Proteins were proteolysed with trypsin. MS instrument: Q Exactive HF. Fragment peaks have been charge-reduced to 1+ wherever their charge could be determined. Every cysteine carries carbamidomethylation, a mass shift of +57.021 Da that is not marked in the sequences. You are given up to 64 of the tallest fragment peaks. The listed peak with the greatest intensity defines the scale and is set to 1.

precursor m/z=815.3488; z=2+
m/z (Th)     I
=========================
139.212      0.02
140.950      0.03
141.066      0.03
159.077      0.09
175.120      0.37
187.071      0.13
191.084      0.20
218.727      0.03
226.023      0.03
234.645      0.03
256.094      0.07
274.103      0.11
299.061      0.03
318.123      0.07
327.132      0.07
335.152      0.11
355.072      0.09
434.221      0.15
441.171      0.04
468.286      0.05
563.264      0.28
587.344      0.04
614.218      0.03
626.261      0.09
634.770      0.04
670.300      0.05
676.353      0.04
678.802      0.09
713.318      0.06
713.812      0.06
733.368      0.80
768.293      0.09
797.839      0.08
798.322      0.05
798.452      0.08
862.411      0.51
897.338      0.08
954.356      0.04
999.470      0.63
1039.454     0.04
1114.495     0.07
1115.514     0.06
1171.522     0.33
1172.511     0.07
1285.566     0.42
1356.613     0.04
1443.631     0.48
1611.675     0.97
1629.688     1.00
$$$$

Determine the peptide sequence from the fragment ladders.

Given a precursor m/z of 815.3488 and a charge of 2+, the neutral mass equals 1628.683 Da.

y series (read from the C-terminus; start 19.018, water plus a proton):
y1 175.120: +156.102 = R
y2 335.152: +160.032 = C(+57.02)
y3 434.221: +99.069 = V
y4 563.264: +129.043 = E
y5 676.353: +113.089 = L/I
y6 733.368: +57.015 = G
y7 862.411: +129.043 = E
y8 999.470: +137.059 = H
y9 1114.495: +115.025 = D
y10 1171.522: +57.027 = G
y11 1285.566: +114.044 = N
y12 1356.613: +71.047 = A
y13 1443.631: +87.018 = S
Beyond the last y ion, up to the whole peptide (MH+): 186.06 = maybe W, or A + D, or E + G; order not shown

b ladder, starting at 1.007 for a proton, read from the N-terminus:
b(n) 187.071: +186.064 = maybe W, or A + D, or E + G; order not shown
b(n) 274.103: +87.032 = S
b(n) 768.293: +494.190 = a stretch that the mass alone does not identify
b(n) 897.338: +129.045 = E
b(n) 954.356: +57.018 = G

Putting the steps together: <gap 186.064>SANGDHEGLEVCR. This is not a full sequence. L = Leu or Ile.

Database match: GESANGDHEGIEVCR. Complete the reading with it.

186.064: GE, 186.064 by calculation
Whole peptide: calculated 1628.685 Da, measured 1628.683.

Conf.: firm, 99%
Peak assignments:
175.120,y1
335.152,y2
434.221,y3
563.264,y4
676.353,y5
733.368,y6
862.411,y7
999.470,y8
1114.495,y9
1171.522,y10
1285.566,y11
1356.613,y12
678.802,y12++
1443.631,y13
187.071,b2
274.103,b3
768.293,b8
897.338,b9
954.356,b10
318.123,y2-NH3
634.770,y11-NH3++
670.300,y12-NH3++
713.318,y13-H2O++
713.812,y13-NH3++
256.094,b3-H2O
327.132,b4-H2O
441.171,b5-H2O
159.077,a2
1629.688,precursor